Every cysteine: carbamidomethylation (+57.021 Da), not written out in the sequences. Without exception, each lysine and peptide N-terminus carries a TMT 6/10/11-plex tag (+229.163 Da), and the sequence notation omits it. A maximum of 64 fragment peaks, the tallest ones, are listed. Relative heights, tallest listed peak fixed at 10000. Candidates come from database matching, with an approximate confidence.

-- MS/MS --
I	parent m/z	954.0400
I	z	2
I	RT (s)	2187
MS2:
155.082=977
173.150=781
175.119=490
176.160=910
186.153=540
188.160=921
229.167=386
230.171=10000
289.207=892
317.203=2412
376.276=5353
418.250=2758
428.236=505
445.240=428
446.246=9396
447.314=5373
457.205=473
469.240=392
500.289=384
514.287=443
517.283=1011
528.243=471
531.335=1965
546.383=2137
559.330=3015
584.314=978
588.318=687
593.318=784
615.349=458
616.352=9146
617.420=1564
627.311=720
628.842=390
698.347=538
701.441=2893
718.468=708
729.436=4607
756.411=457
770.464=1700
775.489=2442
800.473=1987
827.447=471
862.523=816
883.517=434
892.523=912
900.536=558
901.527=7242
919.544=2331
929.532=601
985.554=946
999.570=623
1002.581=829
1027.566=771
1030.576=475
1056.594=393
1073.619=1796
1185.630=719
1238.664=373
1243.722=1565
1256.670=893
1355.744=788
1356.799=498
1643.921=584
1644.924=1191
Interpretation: SEAAPAAPAAAPPAEK
Reliability: probable
Modifications: only the fixed ones; Mass error: +4.7 ppm; Cleavages seen: 8 of 15; Organism: Mus musculus; Residues whose order the peaks leave open: P5-A6, P8-A11, P12-E15
Ion assignments:
mz,ion
230.171,tag ion
446.246,b2
376.276,y1
559.330,y3-NH3
418.250,a2
317.203,b1
770.464,y5
517.283,b3
289.207,a1
588.318,b4
428.236,b2-H2O
827.447,b7
756.411,b6

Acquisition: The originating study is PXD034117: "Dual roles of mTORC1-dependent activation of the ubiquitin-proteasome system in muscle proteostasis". The material is from Mus musculus. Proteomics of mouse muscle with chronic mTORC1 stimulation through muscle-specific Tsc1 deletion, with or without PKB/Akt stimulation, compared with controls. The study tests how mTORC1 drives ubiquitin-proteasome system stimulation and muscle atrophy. Conditions of this sample: material: skeletal muscle. The peptides result from digestion with trypsin. Mass spectrometer: Q Exactive HF.